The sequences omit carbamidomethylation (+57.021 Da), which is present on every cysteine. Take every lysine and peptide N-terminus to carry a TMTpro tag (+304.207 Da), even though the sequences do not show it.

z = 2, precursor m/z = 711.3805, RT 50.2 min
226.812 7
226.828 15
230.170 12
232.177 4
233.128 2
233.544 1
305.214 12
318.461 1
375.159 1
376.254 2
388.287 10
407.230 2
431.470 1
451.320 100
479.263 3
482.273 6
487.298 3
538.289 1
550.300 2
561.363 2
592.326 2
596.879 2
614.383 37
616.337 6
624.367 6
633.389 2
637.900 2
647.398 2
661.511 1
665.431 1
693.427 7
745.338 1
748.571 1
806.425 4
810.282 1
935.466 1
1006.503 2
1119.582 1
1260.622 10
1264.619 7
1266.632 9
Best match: ASEVDEALQR (very likely)
Mods: only the fixed ones | Calculated monoisotopic mass: 1420.7483 Da | Explained intensity: 12% | Bond coverage: 6 of 9 | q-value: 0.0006
Assignments: 305.214 -> tag ion; 376.254 -> b1; 487.298 -> y4; 592.326 -> b3; 616.337 -> y5; 806.425 -> b5; 935.466 -> b6; 1006.503 -> b7; 1119.582 -> b8

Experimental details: The proteins underwent trypsin digestion. Acquisition instrument: Orbitrap Fusion Lumos.